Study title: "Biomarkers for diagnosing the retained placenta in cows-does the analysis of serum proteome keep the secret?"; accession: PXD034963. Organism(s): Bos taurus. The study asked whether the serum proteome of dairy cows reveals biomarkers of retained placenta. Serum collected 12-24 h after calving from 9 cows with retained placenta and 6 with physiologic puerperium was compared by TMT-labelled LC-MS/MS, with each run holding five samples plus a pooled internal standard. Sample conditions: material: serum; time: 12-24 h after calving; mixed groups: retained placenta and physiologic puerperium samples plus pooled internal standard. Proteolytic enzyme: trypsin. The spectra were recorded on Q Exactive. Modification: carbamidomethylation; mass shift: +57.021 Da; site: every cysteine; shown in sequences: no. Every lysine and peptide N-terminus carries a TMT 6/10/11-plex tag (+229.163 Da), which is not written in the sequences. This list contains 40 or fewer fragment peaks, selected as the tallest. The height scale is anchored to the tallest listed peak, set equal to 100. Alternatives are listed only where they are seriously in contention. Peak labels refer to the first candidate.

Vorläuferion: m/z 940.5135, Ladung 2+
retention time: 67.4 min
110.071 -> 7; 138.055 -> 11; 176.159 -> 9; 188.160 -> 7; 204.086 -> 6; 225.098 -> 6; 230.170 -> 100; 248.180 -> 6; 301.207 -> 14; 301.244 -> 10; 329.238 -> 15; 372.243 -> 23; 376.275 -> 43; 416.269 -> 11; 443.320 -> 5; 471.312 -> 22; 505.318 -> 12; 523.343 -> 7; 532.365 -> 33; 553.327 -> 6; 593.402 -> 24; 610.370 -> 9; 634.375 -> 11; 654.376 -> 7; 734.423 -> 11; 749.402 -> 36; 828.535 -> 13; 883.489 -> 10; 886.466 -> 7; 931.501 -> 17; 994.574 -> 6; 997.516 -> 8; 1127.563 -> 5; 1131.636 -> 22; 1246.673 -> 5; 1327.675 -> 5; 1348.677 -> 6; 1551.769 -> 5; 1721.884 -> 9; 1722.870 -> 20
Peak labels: {"immonium H": 110.071, "cleaved tag": 230.170, "b(1)": 301.207, "b(2)": 372.243, "y(1)": 376.275, "a(3)": 443.320, "b(3)": 471.312, "y(3)": 532.365, "b(4)": 634.375, "y(5)": 734.423, "b(5)": 749.402, "b(6)": 886.466, "y(7)": 994.574, "y(8)": 1131.636, "y(9)": 1246.673, "b(10)": 1348.677}
Peptide call: AAVYN(+0.98)HFISDGVK, probable, 90%
Mods: deamidation on N5
Molecular formula: C81[13C]8H136N18[15N]2O24
Calculated mass: 1879.0245 Da
Precursor mass error: -6.4 ppm
Share of listed intensity explained: 60%
Backbone bonds with an ion: 9 of 12
Protein match: Complement C3 (C3, Q2UVX4)
Organism: Bos taurus
Measured neutral mass: 1879.012 Da
Stretches of unproven order: F7-I8, S9-D10, G11-V12